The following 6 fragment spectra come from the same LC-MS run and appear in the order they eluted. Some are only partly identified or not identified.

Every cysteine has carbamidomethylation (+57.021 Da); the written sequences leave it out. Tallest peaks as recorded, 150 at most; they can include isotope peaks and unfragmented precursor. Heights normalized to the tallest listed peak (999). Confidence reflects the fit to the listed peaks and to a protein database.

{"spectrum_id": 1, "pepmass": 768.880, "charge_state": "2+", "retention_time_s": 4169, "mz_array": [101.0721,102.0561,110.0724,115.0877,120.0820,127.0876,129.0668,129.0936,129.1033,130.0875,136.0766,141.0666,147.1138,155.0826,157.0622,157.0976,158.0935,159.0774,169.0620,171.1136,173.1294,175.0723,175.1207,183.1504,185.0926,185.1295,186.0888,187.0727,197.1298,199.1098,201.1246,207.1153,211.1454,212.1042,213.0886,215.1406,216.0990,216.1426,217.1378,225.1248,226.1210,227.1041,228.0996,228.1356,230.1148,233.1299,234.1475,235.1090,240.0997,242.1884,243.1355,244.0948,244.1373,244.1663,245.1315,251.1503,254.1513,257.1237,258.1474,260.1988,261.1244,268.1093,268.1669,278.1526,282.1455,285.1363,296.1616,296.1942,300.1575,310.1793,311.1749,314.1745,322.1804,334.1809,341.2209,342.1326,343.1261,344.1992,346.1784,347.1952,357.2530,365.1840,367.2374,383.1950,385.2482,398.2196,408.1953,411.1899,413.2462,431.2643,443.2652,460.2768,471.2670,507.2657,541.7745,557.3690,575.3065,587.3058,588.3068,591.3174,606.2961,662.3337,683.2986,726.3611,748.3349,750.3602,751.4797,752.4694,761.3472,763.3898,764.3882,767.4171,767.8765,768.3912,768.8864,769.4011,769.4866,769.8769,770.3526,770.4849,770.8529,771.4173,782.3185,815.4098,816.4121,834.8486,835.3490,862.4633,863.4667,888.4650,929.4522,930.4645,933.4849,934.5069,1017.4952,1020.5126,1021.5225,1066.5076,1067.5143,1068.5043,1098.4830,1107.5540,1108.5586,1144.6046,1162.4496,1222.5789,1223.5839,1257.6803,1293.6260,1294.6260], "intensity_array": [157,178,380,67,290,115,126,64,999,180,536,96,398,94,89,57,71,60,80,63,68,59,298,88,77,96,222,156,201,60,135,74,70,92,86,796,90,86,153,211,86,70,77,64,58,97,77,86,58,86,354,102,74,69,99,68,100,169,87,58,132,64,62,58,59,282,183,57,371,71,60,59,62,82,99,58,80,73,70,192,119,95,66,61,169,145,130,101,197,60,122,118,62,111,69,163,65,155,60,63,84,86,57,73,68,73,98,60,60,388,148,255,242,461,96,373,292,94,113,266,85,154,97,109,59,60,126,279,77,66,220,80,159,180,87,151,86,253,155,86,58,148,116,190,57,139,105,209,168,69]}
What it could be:
- GPNSLHNFASSFTR isolated at M+2 [toss-up]
What each peak is:
y1 +R	175.1207
y7	815.4098
y8 +N	929.4522
y9 +H	1066.5076
b2 +GP	155.0826
b6	606.2961
y1-NH3	158.0935
a2	127.0876
parent(2+)	767.8765
immonium H	110.0724
immonium F	120.0820
y7 13C	816.4121
y9 13C	1067.5143

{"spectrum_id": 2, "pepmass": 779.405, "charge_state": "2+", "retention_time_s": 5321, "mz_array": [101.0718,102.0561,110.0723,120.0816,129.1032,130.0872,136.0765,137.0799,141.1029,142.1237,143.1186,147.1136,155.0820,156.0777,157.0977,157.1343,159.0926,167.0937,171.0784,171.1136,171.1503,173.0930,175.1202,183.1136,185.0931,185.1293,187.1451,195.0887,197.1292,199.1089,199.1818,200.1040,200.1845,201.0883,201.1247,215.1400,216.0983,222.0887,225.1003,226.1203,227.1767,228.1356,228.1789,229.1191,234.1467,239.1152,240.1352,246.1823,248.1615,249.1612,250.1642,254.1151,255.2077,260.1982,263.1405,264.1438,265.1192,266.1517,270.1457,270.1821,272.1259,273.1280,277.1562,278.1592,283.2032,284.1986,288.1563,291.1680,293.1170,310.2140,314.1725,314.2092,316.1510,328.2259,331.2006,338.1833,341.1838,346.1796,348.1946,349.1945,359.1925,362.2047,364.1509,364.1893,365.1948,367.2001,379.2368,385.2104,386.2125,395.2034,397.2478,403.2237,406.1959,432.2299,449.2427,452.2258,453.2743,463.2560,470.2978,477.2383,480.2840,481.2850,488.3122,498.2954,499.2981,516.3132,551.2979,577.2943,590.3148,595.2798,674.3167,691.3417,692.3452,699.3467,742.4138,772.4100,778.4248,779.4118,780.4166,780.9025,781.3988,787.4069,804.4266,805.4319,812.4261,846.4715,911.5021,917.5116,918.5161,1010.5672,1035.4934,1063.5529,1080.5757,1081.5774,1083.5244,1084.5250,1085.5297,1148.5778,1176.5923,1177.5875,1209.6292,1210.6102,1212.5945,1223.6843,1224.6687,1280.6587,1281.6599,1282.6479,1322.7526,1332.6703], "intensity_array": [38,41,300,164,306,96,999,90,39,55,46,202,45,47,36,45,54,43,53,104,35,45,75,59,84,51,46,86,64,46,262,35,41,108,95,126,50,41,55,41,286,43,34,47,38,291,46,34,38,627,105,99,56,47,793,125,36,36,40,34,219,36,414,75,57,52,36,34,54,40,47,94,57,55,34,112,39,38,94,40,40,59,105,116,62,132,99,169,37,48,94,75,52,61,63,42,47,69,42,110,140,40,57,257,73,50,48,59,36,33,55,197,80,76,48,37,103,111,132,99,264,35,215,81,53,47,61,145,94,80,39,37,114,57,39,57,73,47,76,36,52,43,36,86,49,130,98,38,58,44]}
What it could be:
- YLAEYLINNTNTK isolated at M+1 [near certain]
Chemical formula: C70H109N17O23
Species: Candida albicans
Order not shown by the fragments: Y1-L2
What each peak is:
y1 +K	147.1136
y2 +T	248.1615
y3 +N	362.2047
y4 +T	463.2560
y5 +N	577.2943
y6 +N	691.3417
y7 +I	804.4266
y8 +L	917.5116
y9 +Y	1080.5757
y10 +E	1209.6292
y11 +A	1280.6587
b2 +YL	277.1562
b3 +A	348.1946
b4 +E	477.2383
y1-H2O	129.1032
y1-NH3	130.0872
y6-NH3	674.3167
y7-NH3	787.4069
y9-NH3	1063.5529
a2	249.1612
a4	449.2427
LAE internal	314.1725
AEY internal	364.1509
immonium E	102.0561
immonium Y	136.0765
immonium Y 13C	137.0799
a2 13C	250.1642
b2 13C	278.1592
b3 13C	349.1945
y6 13C	692.3452
y7 13C	805.4319
y8 13C	918.5161
y9 13C	1081.5774
y11 13C	1281.6599

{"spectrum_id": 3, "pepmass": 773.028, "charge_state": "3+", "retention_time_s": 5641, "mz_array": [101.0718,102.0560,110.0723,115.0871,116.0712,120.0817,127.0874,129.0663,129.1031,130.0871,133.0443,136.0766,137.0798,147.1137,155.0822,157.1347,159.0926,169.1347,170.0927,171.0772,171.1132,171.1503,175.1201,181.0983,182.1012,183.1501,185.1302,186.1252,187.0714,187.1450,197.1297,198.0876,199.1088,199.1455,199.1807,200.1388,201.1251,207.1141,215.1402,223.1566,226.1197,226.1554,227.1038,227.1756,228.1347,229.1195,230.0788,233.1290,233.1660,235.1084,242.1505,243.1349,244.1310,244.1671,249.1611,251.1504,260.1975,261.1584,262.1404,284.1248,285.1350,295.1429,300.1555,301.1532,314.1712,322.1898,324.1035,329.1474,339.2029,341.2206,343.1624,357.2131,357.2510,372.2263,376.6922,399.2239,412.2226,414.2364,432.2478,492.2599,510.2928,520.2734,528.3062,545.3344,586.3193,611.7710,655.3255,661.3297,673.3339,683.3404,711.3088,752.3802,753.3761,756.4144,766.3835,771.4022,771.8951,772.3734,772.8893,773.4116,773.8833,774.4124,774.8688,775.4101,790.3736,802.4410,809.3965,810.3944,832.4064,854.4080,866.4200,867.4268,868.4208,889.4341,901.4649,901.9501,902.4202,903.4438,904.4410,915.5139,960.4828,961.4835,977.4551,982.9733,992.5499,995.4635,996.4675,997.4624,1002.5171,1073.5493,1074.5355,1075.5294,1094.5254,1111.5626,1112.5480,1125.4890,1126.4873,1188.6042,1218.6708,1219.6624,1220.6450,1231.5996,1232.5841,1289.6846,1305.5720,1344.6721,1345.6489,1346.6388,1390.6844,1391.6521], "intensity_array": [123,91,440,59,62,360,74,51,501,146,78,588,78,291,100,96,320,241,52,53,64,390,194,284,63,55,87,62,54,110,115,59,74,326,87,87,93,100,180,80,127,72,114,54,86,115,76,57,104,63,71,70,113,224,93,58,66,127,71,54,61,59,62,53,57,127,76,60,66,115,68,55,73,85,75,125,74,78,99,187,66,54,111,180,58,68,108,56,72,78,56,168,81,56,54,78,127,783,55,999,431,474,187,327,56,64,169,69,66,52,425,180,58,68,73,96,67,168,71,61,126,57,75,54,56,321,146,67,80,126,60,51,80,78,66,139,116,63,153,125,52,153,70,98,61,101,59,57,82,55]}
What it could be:
- WCNLHIDEGPVEGGPYGPYR isolated at M+1 [very likely]
Chemical formula: C104H146N28O31S
Species: Candida albicans
Order not shown by the fragments: W1-H5, I6-G9, G17-Y19
What each peak is:
y1 +R	175.1201
y4 +GPY	492.2599
y5 +Y	655.3255
y6 +P	752.3802
y6(2+)	376.6922
y7 +G	809.3965
y8 +G	866.4200
y9 +E	995.4635
y10 +V	1094.5254
b5	711.3088
b9	1125.4890
b10(2+) +P	611.7710
y9-H2O	977.4551
y12-NH3	1231.5996
EGP internal	284.1248
VEGG internal	343.1624
immonium E	102.0560
immonium H	110.0723
immonium C(cam)	133.0443
immonium Y	136.0766
immonium W	159.0926
immonium Y 13C	137.0798
y7 13C	810.3944
y8 13C	867.4268
y9 13C	996.4675
y9 13C2	997.4624
b9 13C	1126.4873

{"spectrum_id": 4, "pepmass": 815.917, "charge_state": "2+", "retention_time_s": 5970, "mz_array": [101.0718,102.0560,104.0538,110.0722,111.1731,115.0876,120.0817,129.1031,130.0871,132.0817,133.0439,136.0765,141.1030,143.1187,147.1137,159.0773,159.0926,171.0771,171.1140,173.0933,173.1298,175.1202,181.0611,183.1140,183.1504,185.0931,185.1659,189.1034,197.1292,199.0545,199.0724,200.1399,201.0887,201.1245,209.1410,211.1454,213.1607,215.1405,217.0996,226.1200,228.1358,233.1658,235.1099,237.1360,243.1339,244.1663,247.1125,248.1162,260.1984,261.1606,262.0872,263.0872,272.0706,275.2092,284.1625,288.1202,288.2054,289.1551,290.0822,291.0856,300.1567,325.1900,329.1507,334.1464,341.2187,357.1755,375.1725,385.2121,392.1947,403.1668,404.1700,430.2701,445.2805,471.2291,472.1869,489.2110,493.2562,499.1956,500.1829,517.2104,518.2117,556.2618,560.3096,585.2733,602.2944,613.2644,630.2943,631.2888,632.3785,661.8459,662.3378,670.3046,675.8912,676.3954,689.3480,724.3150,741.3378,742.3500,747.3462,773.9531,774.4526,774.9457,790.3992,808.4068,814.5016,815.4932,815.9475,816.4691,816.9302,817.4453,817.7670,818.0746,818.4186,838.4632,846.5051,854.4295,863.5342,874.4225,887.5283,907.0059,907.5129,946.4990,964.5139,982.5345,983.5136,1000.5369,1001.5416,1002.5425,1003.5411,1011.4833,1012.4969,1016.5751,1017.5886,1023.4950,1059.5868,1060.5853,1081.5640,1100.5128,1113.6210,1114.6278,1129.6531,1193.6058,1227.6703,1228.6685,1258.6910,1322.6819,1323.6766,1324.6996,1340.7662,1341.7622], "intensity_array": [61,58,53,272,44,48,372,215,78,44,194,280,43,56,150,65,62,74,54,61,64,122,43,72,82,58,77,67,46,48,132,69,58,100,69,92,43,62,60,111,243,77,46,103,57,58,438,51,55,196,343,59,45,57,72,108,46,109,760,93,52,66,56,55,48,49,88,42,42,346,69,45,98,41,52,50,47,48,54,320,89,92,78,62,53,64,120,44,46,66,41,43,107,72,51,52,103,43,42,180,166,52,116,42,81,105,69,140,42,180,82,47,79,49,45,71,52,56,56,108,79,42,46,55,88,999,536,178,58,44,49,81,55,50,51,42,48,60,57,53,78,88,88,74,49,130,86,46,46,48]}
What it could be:
- CEINIPLTEDNALK isolated at M+1 [near certain]
Chemical formula: C69H116N18O25S
Species: Candida albicans
Order not shown by the fragments: C1-E2, P6-L7, N11-A12
What each peak is:
y1 +K	147.1137
y2 +L	260.1984
y4 +NA	445.2805
y5 +D	560.3096
y6 +E	689.3480
y7 +T	790.3992
y9 +PL	1000.5369
y10 +I	1113.6210
y11 +N	1227.6703
b2 +CE	290.0822
b3 +I	403.1668
b4 +N	517.2104
b5 +I	630.2943
y1-H2O	129.1031
y1-NH3	130.0871
y9-H2O	982.5345
y9-NH3	983.5136
b2-H2O	272.0706
b4-H2O	499.1956
b4-NH3	500.1829
b5-NH3	613.2644
a1	133.0439
a2	262.0872
a3	375.1725
NIP internal	325.1900
INI internal	341.2187
PLTED internal	556.2618
PLTEDN internal	670.3046
immonium E	102.0560
b2 13C	291.0856
b3 13C	404.1700
b4 13C	518.2117
y9 13C	1001.5416
y9 13C2	1002.5425
y9 13C3	1003.5411
y10 13C	1114.6278
y11 13C	1228.6685

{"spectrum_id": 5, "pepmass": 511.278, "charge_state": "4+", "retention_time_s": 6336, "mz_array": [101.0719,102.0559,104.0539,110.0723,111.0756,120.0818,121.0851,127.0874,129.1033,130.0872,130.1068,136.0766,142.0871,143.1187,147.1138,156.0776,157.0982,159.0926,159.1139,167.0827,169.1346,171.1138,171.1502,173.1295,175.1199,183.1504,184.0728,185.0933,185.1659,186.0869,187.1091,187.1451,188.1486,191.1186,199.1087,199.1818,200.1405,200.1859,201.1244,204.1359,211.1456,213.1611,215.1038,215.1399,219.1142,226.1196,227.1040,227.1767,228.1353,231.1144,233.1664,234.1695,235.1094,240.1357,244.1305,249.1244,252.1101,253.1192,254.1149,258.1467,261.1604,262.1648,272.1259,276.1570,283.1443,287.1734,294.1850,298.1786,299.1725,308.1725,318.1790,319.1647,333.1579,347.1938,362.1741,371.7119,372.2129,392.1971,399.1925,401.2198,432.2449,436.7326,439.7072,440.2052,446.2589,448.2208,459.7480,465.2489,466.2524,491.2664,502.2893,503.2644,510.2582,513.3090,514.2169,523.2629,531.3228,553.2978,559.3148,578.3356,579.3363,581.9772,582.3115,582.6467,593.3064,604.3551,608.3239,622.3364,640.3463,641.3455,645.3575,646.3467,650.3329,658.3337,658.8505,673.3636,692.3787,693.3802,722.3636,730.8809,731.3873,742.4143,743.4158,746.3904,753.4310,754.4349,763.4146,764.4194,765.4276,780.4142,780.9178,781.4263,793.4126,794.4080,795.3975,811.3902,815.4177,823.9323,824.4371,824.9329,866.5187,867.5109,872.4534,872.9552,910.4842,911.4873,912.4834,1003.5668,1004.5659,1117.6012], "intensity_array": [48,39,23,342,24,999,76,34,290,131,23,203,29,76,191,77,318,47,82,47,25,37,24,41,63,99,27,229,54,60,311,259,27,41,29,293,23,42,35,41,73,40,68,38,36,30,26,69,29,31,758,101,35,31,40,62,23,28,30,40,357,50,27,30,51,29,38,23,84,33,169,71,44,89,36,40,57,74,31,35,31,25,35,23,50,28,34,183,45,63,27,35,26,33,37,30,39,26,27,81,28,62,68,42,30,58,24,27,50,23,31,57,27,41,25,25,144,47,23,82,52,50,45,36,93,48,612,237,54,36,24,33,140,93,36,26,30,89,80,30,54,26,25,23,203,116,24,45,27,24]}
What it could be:
- IPSPSVDDINHILGHVAEK isolated at M+1 [near certain]
Chemical formula: C90H145N25O29
Species: Candida albicans
Order not shown by the fragments: I1-P2, G14-H15
What each peak is:
y1 +K	147.1138
y2 +E	276.1570
y3 +A	347.1938
y4 +V	446.2589
y6 +GH	640.3463
y7 +L	753.4310
y8 +I	866.5187
y9 +H	1003.5668
y9(2+)	502.2893
y10(2+) +N	559.3148
y12(2+) +DI	673.3636
y13(2+) +D	730.8809
y14(2+) +V	780.4142
y15(2+) +S	823.9323
y16(2+) +P	872.4534
y16(3+)	581.9772
y16(4+)	436.7326
b2 +IP	211.1456
b3 +S	298.1786
b8	811.3902
y1-H2O	129.1033
y1-NH3	130.0872
y2-H2O	258.1467
y6-H2O	622.3364
y13-NH3(2+)	722.3636
y15-NH3(2+)	815.4177
b13-H2O(2+)	692.3787
a2	183.1504
immonium E	102.0559
immonium H	110.0723
immonium H 13C	111.0756
y1-H2O 13C	130.1068
y16(3+) 13C	582.3115
y16(3+) 13C2	582.6467
y6 13C	641.3455
y13(2+) 13C	731.3873
y7 13C	754.4349
y14(2+) 13C	780.9178
y14(2+) 13C2	781.4263
y15(2+) 13C	824.4371
y15(2+) 13C2	824.9329
y16(2+) 13C	872.9552
y9 13C	1004.5659

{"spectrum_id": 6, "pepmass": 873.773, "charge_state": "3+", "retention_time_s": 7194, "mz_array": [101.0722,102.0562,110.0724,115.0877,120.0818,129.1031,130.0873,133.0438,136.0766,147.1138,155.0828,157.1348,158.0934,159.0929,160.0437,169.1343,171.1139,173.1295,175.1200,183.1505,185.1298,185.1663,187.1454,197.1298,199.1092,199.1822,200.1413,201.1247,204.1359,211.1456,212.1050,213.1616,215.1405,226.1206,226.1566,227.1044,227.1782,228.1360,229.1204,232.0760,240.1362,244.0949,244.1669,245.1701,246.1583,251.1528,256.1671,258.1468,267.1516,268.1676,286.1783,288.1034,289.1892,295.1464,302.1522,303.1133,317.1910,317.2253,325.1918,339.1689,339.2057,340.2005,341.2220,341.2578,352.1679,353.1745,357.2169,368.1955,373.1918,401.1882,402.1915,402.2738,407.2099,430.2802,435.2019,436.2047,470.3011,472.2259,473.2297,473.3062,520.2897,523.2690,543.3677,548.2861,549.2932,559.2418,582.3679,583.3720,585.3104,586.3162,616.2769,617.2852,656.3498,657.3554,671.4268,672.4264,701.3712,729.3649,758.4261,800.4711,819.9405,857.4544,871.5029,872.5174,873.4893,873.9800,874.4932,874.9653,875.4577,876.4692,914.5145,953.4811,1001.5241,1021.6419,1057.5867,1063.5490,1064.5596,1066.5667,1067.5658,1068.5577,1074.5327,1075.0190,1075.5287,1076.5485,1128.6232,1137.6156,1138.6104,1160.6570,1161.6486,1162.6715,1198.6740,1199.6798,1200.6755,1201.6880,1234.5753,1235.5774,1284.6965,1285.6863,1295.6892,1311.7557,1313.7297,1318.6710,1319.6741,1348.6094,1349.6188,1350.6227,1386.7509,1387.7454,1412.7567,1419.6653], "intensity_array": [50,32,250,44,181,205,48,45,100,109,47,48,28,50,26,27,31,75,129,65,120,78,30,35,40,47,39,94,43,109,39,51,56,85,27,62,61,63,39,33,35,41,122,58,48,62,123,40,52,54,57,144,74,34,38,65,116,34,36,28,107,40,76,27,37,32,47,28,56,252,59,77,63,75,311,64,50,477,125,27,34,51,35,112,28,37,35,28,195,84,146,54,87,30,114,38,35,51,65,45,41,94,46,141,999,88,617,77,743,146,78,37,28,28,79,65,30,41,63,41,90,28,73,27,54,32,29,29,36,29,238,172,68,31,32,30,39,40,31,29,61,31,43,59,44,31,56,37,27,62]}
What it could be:
- LAALTPGFAGADIANCCNEGALIAAR isolated at M+2 [very likely]
Chemical formula: C111H181N33O36S2
Species: Candida albicans
Order not shown by the fragments: L1-A2, L4-T5, P6-I13, G20-A21
What each peak is:
y1 +R	175.1200
y2 +A	246.1583
y3 +A	317.1910
y4 +I	430.2802
y5 +L	543.3677
y7 +GA	671.4268
y8 +E	800.4711
y9 +N	914.5145
y10 +C	1074.5327
y11 +C	1234.5753
y12 +N	1348.6094
y13 +A	1419.6653
b2 +LA	185.1298
b3 +A	256.1671
b5 +LT	470.3011
b13	1198.6740
y1-NH3	158.0934
b12-H2O	1067.5658
a2	157.1348
immonium E	102.0562
immonium F	120.0818
immonium C(cam)	133.0438
y7 13C	672.4264
y10 13C	1075.5287
b13 13C	1199.6798
b13 13C2	1200.6755
b13 13C3	1201.6880
y11 13C	1235.5774
y12 13C	1349.6188
y12 13C2	1350.6227

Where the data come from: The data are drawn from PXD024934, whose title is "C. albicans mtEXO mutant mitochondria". The sample comes from Candida albicans. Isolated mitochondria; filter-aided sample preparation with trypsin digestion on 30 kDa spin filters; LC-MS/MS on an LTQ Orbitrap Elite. The sample: material: isolated mitochondria; extract: FASP trypsin digest. Proteins were proteolysed with trypsin. The spectra come from LTQ Orbitrap Elite, and fragmentation was by HCD.